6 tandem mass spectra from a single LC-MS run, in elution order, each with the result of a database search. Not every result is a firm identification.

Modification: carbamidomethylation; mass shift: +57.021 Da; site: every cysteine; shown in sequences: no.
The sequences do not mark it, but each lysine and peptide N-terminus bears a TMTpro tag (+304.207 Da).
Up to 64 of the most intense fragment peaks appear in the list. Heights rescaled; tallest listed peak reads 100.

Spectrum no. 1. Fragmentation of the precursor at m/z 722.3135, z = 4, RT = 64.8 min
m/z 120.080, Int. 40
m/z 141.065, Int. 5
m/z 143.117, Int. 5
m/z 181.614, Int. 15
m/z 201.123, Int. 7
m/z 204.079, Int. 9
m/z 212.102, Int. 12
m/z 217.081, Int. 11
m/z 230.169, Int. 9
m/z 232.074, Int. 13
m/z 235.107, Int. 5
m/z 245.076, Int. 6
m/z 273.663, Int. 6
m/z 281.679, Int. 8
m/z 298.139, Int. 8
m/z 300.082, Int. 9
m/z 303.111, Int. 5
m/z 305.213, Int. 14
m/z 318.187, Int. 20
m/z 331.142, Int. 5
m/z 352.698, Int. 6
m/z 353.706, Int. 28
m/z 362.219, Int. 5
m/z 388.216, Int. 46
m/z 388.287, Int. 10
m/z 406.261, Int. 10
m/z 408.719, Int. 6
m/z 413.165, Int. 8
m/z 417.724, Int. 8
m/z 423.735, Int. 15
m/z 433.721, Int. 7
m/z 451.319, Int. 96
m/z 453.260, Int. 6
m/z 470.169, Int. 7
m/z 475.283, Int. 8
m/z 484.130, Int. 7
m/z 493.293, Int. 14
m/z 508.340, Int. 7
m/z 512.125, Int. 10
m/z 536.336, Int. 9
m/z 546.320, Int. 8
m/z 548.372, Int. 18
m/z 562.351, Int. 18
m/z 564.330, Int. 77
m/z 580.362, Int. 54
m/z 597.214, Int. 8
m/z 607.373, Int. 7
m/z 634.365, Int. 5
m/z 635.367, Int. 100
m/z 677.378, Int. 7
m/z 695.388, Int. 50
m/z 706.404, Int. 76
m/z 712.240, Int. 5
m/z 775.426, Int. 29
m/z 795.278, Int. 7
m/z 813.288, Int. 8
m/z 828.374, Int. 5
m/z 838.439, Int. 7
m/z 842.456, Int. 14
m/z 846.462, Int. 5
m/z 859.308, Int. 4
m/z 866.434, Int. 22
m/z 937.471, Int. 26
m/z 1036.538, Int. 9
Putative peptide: TSAAACAVTDLS[+79.9663]DDS[+79.9663]DFDEK (50%); TSAAACAVT[+79.9663]DLS[+79.9663]DDSDFDEK (30%); TSAAACAVT[+79.9663]DLSDDS[+79.9663]DFDEK (20%)
The fragments leave the site open.
Peak assignments, assuming the first:
b4 635.367
y1 451.319
b3 564.330
b5 706.404
y2 580.362
y3 695.388
immonium F 120.080
b7 937.471
b6 866.434
y2-18 562.351
y4 842.456
b2 493.293
tag ion 305.213
int(AC) 232.074
int(TD) 217.081
b1 406.261
b8 1036.538
int(AC-28) 204.079
a3 536.336
b3-18 546.320
b2-18 475.283
y2-18(2+) 281.679
a6 838.439
y3-18 677.378
a4 607.373
int(VT) 201.123
int(DE) 245.076
int(CAV) 331.142
int(AAC) 303.111

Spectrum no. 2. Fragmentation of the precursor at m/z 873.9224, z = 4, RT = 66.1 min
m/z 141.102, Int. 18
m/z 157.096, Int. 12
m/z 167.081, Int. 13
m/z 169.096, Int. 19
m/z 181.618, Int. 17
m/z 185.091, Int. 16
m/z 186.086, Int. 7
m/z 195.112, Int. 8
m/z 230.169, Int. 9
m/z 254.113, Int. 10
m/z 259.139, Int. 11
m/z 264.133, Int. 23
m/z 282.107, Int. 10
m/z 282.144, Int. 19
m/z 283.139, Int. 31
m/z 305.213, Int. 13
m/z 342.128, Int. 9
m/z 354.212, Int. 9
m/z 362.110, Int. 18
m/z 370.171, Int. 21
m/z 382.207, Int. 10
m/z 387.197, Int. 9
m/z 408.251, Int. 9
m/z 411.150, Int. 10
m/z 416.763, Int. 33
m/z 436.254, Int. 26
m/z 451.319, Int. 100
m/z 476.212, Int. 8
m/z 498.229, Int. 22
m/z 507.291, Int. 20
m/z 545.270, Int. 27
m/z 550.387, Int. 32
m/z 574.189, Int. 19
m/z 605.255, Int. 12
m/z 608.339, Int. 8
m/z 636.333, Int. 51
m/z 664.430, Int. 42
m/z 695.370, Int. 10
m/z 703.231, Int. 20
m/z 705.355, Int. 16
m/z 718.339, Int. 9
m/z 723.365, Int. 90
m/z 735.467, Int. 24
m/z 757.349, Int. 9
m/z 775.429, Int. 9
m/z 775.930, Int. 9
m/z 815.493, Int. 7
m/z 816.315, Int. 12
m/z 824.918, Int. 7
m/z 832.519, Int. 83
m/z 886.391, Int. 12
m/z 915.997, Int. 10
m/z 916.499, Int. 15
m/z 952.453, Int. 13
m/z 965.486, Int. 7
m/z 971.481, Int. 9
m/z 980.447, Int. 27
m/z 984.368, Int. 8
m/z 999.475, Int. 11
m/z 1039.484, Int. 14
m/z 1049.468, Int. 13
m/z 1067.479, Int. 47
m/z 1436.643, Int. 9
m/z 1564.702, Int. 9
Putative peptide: MAESPCSPSGQQPPSPPS[+79.9663]PDELPANVK (85%); MAESPCSPSGQQPPS[+79.9663]PPSPDELPANVK (15%)
The fragments leave the site open.
Peak assignments, assuming the first:
y1 451.319
b4 723.365
y5 832.519
b3 636.333
b7 1067.479
y3 664.430
y5(2+) 416.763
y2 550.387
int(PAN) 283.139
b6 980.447
b1 436.254
y4 735.467
int(PPS-18) 264.133
int(PSGQQ) 498.229
int(PSGQ) 370.171
b2 507.291
int(PPS[+79.9663]PDE) 703.231
int(PA) 169.096
int(PPS[+79.9663]PD) 574.189
int(PPS) 282.144
int(PA-28) 141.102
int(PPS[+79.9663]) 362.110
int(SP) 185.091
b4-18 705.355
y15-98(2+) iso1 916.499
a7 1039.484
tag ion 305.213
int(SP-18) 167.081
a6 952.453
b7-18 1049.468
int(SP-28) 157.096
int(PANV) 382.207
y15-98(2+) 915.997
a4 695.370
b12 1564.702
y12-98(2+) iso1 775.930
y5-17(2+) 408.251
int(PDE) 342.128
y12-98(2+) 775.429
b11 1436.643
int(PP) 195.112
a3 608.339
y5-17 815.493
int(GQ) 186.086

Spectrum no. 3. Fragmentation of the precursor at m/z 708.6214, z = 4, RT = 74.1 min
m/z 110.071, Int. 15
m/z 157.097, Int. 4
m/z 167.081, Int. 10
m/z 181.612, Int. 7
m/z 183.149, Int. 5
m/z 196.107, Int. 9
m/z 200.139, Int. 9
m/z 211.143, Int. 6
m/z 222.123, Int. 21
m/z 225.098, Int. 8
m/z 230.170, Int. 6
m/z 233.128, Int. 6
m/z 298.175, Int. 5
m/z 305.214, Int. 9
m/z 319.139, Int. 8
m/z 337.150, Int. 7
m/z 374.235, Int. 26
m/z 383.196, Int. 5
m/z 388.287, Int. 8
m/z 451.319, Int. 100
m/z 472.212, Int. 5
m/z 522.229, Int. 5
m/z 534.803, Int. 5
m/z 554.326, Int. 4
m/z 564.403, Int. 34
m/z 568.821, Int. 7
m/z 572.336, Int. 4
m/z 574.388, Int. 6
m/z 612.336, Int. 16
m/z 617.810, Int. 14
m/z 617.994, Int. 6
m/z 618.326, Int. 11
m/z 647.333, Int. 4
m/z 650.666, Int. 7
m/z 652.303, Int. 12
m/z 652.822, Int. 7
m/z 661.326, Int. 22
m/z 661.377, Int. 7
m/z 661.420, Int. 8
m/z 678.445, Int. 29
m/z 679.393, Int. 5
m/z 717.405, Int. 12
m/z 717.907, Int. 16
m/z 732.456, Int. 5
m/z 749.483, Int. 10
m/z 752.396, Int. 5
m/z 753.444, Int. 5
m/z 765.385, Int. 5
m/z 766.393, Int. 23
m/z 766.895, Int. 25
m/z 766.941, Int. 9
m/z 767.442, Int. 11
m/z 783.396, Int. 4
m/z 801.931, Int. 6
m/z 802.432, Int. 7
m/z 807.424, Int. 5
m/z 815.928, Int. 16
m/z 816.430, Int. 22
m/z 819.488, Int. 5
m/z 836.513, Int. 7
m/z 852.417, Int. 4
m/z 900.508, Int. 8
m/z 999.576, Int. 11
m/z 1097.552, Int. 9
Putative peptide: S[+79.9663]PTLSQVHSPLVTS[+79.9663]PSANLK (90%); S[+79.9663]PTLSQVHSPLVT[+79.9663]SPSANLK (5%)
The fragments leave the site open.
Peak assignments, assuming the first:
y1 451.319
y2 564.403
y3 678.445
b11(2+) iso1 766.895
b11(2+) 766.393
b12(2+) iso1 816.430
b9(2+) 661.326
b9-98(2+) 612.336
b12(2+) 815.928
b11-98(2+) iso1 717.907
immonium H 110.071
b8(2+) 617.810
b3-18 652.303
b11-98(2+) 717.405
b12-98(2+) iso1 767.442
b7-98 999.576
y4 749.483
tag ion 305.214
b7 1097.552
b12-98(2+) 766.941
int(HS) 225.098
b6-98 900.508
y3-17 661.420
b8-98(2+) 568.821
y5 836.513
int(PL) 211.143
b4-18 765.385
int(PL-28) 183.149
b1 472.212
y5-17 819.488
int(SPL) 298.175
y4-17 732.456
b3-98 572.336
b5-18 852.417
b4 783.396

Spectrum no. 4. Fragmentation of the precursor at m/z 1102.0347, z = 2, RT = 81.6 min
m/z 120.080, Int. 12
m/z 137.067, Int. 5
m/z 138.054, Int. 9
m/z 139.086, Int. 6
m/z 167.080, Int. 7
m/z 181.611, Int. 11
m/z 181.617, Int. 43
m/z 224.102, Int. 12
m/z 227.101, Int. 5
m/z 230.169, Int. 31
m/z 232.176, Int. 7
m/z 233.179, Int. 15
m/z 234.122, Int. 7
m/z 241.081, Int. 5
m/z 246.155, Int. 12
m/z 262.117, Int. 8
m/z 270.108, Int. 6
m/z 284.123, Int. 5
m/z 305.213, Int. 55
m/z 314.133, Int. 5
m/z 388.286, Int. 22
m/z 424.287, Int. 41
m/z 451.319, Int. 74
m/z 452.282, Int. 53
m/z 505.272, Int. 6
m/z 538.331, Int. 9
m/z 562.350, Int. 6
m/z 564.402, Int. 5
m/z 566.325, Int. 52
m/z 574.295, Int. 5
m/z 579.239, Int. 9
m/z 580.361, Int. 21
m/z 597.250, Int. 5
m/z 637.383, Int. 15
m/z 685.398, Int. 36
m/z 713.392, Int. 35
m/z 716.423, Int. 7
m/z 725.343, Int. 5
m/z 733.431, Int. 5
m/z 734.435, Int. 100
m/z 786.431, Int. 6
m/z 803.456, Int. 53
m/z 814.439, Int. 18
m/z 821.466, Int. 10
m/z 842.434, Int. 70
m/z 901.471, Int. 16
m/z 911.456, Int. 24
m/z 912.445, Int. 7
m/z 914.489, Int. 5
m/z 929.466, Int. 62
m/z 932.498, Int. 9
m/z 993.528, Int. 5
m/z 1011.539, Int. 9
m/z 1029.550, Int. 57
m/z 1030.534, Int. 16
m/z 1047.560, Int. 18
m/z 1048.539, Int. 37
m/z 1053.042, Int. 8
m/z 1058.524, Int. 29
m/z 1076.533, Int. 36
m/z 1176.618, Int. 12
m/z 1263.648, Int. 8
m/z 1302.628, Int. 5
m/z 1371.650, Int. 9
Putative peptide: FNFESFPES[+79.9663]PGEK (99%)
Peak assignments:
y4 734.435
y1 451.319
b4 842.434
b5 929.466
y7-98 1029.550
tag ion 305.213
b1 452.282
y5-98 803.456
b2 566.325
a1 424.287
a6 1048.539
b6 1076.533
a3 685.398
b3 713.392
b6-18 1058.524
b5-18 911.456
y2 580.361
a4 814.439
a5 901.471
y3 637.383
immonium F 120.080
y8-98 1176.618
a2 538.331
y6-98 932.498
b9-98 1371.650
y9-98 1263.648
int(NF) 262.117
precursor-98(2+) 1053.042
int(NF-28) 234.122
b5-17 912.445
y4-18 716.423
y2-18 562.350
int(PE) 227.101
b8 1302.628
int(PGE) 284.123

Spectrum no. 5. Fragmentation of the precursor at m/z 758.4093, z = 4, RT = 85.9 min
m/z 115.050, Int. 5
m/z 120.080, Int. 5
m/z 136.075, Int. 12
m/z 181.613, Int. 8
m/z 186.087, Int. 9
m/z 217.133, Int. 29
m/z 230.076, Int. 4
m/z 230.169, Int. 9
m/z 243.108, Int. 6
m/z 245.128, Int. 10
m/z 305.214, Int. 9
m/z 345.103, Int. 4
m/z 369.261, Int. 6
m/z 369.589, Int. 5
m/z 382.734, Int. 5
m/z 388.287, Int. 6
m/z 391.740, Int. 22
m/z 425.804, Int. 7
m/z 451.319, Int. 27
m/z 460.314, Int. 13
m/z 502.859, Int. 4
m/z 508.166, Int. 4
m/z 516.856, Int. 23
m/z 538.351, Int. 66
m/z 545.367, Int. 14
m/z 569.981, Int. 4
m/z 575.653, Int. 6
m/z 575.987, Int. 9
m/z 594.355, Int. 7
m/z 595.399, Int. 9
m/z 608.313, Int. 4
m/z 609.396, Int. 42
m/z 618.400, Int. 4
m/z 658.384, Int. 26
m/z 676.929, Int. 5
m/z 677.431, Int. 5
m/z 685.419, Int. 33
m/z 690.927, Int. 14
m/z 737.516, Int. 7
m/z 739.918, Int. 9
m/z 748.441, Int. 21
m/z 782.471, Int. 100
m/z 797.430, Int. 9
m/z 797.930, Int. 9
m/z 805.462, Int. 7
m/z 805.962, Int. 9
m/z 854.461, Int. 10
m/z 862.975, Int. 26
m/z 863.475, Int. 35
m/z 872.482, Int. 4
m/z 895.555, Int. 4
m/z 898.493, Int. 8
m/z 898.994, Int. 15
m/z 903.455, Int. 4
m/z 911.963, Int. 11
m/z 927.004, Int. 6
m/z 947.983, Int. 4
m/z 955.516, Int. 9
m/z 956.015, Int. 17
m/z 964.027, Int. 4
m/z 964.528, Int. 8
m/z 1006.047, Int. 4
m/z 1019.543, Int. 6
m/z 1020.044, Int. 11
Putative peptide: KLS[+79.9663]LGQYDNDAGGQLPFSK (99%)
Peak assignments:
y4 782.471
y2 538.351
b6-98(2+) 609.396
b10-98(2+) iso1 863.475
y3 685.419
int(PF-28) 217.133
y1 451.319
b6(2+) 658.384
b10-98(2+) 862.975
b4-98(2+) 516.856
y4(2+) 391.740
b8-98(2+) 748.441
b13-98(2+) iso1 956.015
b11-98(2+) iso1 898.994
b5-98(2+) 545.367
b7-98(2+) 690.927
b3-98(2+) 460.314
immonium Y 136.075
b10(2+) 911.963
b14-98(2+) iso1 1020.044
int(PF) 245.128
b9-98(2+) iso1 805.962
b8(2+) iso1 797.930
b7(2+) 739.918
int(GQ) 186.087
tag ion 305.214
b13-98(2+) 955.516
b8(2+) 797.430
b11-98(2+) 898.493
b5(2+) 594.355
b1 737.516
b2(2+) 425.804
b9-98(2+) 805.462
b1(2+) 369.261
b14-98(2+) 1019.543
b12-98(2+) 927.004
int(GGQ) 243.108
int(GG) 115.050
y4-18(2+) 382.734
immonium F 120.080
y5 895.555
b10-17(2+) 903.455
int(YDND) 508.166
int(DND) 345.103
int(DN) 230.076

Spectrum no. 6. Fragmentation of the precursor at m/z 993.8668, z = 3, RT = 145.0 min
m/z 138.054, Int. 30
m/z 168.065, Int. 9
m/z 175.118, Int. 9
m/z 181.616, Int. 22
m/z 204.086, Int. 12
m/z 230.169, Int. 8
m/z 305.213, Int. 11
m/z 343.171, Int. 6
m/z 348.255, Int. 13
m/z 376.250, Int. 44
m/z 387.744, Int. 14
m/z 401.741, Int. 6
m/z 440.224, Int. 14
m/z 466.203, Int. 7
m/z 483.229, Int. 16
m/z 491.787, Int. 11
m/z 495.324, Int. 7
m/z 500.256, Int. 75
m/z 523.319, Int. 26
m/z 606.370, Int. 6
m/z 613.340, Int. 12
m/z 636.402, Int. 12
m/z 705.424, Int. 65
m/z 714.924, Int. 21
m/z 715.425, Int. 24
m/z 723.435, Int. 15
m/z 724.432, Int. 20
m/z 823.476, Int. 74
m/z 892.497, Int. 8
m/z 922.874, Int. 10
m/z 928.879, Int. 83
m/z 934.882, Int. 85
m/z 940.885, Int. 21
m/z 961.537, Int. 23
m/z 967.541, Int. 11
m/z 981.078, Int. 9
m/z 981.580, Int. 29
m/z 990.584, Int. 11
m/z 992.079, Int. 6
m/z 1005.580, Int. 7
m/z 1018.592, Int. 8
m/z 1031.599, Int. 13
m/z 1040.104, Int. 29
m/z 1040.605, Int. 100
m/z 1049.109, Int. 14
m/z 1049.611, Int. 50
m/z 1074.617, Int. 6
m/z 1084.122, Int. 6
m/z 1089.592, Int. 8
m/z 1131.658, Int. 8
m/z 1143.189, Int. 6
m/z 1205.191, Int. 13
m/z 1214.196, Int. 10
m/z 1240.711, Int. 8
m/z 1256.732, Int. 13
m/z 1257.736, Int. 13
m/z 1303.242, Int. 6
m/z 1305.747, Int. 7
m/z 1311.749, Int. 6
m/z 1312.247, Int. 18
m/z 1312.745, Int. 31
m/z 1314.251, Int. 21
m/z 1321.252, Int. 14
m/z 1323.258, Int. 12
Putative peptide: AFLS[+79.9663]PPTLLEGPLRLS[+79.9663]PLLPGGGGR (85%); AFLSPPT[+79.9663]LLEGPLRLS[+79.9663]PLLPGGGGR (5%)
The fragments leave the site open.
Peak assignments, assuming the first:
y6 500.256
y9 823.476
b4-98 705.424
b1 376.250
y21-98(2+) 1040.104
b2 523.319
y15-98(2+) iso1 715.425
y15-98(2+) 714.924
y6-17 483.229
a1 348.255
b3 636.402
y7 613.340
tag ion 305.213
y1 175.118
y10-98 892.497
y11-98 1005.580
a2 495.324

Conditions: Sample: Homo sapiens. The study asks how inhibition of Aurora kinase B with barasertib changes protein phosphorylation in wild-type and Cdh1 mutant RPE1 cells. Conditions were multiplexed with TMT16 labelling, and phosphopeptides were enriched and analysed; both runs hold the pooled labelled mix. The sample: strain: RPE1; material: cells; tmt mix: wild type and Cdh1 mutant, barasertib and untreated. Proteins were cut into peptides with trypsin. Tandem mass spectra were obtained on Orbitrap Eclipse by means of HCD fragmentation.